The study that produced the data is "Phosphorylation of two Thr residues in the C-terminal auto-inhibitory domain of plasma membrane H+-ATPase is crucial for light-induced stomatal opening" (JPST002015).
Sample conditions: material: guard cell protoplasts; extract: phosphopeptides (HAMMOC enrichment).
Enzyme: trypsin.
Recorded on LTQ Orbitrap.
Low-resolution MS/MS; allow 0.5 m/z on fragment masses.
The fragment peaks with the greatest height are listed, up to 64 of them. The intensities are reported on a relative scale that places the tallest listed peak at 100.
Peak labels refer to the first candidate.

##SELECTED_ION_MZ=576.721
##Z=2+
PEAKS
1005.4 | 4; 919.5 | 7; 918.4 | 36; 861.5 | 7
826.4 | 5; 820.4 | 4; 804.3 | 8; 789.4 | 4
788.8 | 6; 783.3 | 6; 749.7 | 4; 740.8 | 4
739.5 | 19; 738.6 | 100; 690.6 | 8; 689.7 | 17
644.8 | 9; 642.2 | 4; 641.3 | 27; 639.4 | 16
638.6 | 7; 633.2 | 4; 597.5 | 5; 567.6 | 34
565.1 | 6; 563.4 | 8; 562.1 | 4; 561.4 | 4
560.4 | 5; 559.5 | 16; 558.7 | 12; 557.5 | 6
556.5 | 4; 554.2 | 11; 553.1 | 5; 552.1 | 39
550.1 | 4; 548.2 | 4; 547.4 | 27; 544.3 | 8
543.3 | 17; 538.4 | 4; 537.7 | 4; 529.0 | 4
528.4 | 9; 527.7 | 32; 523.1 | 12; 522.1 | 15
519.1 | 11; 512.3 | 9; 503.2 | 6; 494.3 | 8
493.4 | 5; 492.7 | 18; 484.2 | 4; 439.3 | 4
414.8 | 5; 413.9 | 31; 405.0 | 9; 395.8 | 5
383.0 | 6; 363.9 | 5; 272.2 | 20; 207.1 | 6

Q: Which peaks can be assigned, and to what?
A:
- 272.2: y2
- 439.3: y3
- 554.2: y4
- 641.3: y5
- 804.3: y6
- 918.4: y8
- 1005.4: y9
- 503.2: y9++
- 512.3: b5
- 543.3: y5-H3PO4
- 820.4: y8-H3PO4
- 494.3: b5-H2O
- 783.3: b8-H3PO4
- 207.1: a2
- 484.2: a5
- 527.7: parent-H3PO4++
- 567.6: parent-H2O++
- 544.3: y5-H3PO4 isotope
- 642.2: y5 isotope
- 919.5: y8 isotope

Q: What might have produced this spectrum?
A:
#1 FSGGYSDS[+79.9663]PR (prob. 0.98)

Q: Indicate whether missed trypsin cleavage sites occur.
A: None.

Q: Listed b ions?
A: b5.

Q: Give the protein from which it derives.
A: Protein FIP2 (FIP2, O23550), residues 40 to 49 (other genes whose proteins hold it: 3).

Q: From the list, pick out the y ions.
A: y2, y3, y4, y5, y6, y8 and y9.